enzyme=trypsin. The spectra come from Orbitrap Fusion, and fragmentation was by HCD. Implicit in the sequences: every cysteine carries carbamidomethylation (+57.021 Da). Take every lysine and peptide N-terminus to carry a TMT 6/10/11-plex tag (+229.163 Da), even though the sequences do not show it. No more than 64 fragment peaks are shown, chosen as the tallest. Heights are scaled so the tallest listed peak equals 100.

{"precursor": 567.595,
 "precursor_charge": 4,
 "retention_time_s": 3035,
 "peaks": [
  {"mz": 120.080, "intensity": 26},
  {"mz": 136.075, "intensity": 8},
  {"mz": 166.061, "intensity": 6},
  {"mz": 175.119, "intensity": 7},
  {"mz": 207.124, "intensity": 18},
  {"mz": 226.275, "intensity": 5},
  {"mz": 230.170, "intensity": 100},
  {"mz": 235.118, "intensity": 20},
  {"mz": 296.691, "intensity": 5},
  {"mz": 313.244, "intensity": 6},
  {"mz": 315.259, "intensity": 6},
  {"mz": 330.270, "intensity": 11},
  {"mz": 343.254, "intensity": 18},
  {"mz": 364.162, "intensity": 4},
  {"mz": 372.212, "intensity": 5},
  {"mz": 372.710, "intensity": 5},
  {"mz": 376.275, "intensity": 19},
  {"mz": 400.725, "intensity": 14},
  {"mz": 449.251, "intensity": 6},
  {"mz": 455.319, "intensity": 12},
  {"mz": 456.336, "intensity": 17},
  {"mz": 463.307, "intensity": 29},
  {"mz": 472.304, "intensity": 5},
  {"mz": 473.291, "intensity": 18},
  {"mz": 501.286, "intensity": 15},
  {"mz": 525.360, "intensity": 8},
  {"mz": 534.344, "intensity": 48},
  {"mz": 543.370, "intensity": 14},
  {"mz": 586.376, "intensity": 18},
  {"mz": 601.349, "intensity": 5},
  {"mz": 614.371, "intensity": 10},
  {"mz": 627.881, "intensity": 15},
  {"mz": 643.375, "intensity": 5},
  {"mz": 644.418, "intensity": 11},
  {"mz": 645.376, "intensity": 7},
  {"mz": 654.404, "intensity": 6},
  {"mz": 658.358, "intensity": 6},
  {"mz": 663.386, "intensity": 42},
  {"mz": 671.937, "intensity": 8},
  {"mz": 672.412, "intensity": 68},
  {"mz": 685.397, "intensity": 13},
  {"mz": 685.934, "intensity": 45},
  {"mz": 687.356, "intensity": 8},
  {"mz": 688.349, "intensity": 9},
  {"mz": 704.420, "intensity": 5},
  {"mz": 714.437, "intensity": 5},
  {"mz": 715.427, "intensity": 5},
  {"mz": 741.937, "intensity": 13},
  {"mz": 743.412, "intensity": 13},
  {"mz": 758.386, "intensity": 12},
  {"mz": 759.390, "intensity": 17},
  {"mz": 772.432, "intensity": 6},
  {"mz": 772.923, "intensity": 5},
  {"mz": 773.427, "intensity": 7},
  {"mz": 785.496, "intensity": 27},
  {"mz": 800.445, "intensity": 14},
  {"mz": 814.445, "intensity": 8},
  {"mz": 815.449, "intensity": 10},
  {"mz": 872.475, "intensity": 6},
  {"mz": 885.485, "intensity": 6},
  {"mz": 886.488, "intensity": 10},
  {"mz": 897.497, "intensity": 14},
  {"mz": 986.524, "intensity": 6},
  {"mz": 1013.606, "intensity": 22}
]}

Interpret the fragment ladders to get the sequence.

The precursor ion at m/z 567.595 carries charge 4+, so its neutral mass is 2266.351 Da.

Starting from water plus a proton (19.018), the y series reads from the C-terminus:
y1 376.275: +357.257 = K(+229.16)
y2 463.307: +87.032 = S
y3 534.344: +71.037 = A
y4 663.386: +129.042 = E
y5 800.445: +137.059 = H
y6 897.497: +97.052 = P
Interval from the last y ion to the full peptide (MH+): 1369.86 = a stretch that the mass alone does not identify

b series read N-terminus first; origin at a proton (1.007):
b1 343.254: +342.247 = L/I with the terminal +229.16
b2 456.336: +113.082 = L/I
b3 543.370: +87.034 = S
b4 672.412: +129.042 = E
b5 785.496: +113.084 = L/I
b7 1013.606: +228.110 = maybe D + L/I, or E + V, or M + P; order not shown

Between the cleavages of b 1013.606 and y 897.497, by the precursor mass: 357.26 = K(+229.16)

Partial sequence: LLSEL[gap 228.110]KPHEASK. L is written for L/I.

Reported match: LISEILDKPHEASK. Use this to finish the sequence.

LD accounts for the 228.110 gap (calc. 228.111).
Its calculated mass is 2266.351 Da, and the precursor gives 2266.351.

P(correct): 99%
Annotated peaks: 207.124: int PH-CO, 230.170: tag ion, 235.118: int PH, 315.259: a1, 343.254: b1, 364.162: int PHE, 376.275: y1, 400.725: y5(2+), 449.251: y6(2+), 455.319: int KP, 456.336: b2, 463.307: y2, 473.291: int DK, 525.360: b3-H2O, 534.344: y3, 543.370: b3, 586.376: int LDK, 627.881: y7(2+), 644.418: a4, 645.376: y4-H2O, 654.404: b4-H2O, 663.386: y4, 672.412: b4, 685.397: y8(2+), 685.934: b8(2+), 741.937: y9(2+), 785.496: b5, 800.445: y5, 897.497: y6, 1013.606: b7